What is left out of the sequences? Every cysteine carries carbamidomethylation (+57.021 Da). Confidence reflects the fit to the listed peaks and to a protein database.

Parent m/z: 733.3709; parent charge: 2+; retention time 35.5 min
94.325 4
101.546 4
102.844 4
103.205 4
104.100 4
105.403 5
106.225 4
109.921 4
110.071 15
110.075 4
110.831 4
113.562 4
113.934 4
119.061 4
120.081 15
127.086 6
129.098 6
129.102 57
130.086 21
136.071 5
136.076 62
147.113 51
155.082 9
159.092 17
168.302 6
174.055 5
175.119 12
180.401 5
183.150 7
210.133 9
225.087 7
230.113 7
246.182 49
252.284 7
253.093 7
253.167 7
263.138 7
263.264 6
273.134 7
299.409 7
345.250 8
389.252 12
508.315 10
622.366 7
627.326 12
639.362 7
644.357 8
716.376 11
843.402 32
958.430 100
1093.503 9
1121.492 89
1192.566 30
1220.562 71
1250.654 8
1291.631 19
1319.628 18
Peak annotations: no assignments
Assignment: unassigned
Measured neutral mass: 1464.727 Da

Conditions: This sample is of Prevotella intermedia ATCC 25611 = DSM 20706 origin. Recorded for this sample: strain: ATCC 25611. Protein digestion was performed with trypsin. The mass spectrometer was Orbitrap Fusion Lumos.